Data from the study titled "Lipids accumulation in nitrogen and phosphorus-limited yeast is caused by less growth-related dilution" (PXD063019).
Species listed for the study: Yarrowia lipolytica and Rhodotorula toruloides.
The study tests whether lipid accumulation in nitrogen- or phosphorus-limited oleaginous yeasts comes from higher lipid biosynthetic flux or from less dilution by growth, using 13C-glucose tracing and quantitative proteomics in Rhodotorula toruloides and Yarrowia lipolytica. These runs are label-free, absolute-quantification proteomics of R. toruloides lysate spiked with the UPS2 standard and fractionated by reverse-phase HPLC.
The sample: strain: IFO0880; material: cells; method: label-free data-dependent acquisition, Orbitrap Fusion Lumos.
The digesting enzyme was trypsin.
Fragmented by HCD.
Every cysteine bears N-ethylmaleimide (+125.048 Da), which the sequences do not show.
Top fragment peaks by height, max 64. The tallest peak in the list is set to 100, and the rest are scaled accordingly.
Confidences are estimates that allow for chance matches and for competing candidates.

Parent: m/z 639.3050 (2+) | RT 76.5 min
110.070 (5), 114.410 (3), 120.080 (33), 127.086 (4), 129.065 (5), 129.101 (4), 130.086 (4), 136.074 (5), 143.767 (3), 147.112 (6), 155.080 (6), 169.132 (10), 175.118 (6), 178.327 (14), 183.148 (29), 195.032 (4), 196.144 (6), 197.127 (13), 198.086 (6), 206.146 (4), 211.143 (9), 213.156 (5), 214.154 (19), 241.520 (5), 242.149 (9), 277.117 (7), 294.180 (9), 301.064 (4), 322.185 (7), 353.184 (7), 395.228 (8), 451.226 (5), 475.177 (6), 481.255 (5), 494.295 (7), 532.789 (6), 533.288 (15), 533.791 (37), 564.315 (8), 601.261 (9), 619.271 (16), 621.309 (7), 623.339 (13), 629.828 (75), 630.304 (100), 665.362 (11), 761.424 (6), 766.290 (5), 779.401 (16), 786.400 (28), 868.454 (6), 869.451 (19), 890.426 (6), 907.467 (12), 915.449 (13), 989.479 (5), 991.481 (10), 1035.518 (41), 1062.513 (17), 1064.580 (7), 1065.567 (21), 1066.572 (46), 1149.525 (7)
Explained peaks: y1+ at 147.11 | y2+ at 294.18 | y3+ at 395.23 | y4+ at 494.30 | y5+ at 623.34 | y6+ at 786.40 | y7+ at 915.45 | y8+ at 1062.51 | y1-H2O+ at 129.10 | y1-NH3+ at 130.09 | b2-H2O+ at 198.09 | b4-NH3+ at 475.18 | prec-H2O++ at 630.30 | Imm-F at 120.08 | Imm-Y at 136.07
Candidate sequences:
- QSFEYEVTFK | 0.99
Modified residues: none
Calculated monoisotopic mass: 1276.5976 Da
Precursor error: -1.7 ppm
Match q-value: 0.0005
Precursor neutral mass: 1276.595 Da